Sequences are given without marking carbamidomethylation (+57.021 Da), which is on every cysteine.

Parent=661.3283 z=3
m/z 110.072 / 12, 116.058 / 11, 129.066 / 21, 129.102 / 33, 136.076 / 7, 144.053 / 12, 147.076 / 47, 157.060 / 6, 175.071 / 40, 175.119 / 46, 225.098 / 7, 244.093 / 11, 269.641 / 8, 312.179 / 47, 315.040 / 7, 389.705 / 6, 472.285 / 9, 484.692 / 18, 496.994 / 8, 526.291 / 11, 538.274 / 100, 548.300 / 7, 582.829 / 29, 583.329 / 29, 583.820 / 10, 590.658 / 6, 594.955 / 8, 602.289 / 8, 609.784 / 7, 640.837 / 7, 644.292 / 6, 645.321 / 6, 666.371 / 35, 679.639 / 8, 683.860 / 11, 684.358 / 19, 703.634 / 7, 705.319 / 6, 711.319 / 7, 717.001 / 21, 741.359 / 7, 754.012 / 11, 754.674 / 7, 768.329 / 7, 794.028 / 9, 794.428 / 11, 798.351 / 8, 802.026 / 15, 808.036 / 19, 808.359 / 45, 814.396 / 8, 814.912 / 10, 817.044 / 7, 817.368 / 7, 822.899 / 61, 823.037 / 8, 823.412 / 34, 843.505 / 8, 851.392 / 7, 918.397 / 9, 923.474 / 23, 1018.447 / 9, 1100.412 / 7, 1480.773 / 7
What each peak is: 175.119 is y1 +R | 312.179 is y2 +H | 538.274 is y4 +PE | 269.641 is y4(2+) | 666.371 is y5 +K | 794.428 is y6 +Q | 923.474 is y7 +E | 526.291 is y8(2+) +K | 582.829 is y9(2+) +I | 683.860 is y11(2+) +SD | 822.899 is y13(2+) +YD | 814.396 is y13-NH3(2+) | 110.072 is imm H | 136.076 is imm Y | 583.329 is y9(2+) iso1 | 684.358 is y11(2+) iso1
Suggested sequence: LSHYDSDIKEQKPEHR, 0.99
PTMs: none; Elemental formula: C85H132N26O29; Calculated mass: 1980.9654 Da; Mass error: -1.2 ppm; Bond coverage: 10 of 15; Protein match: Rho GTPase-activating protein 15 (ARHGAP15, Q53QZ3); Residues: 216-231; Neutral mass: 1980.963 Da; Residues the ladder does not order: L1-H3, Y4-D5, S6-D7, P13-E14

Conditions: Source organism: Homo sapiens. Fragmentation was done with HCD.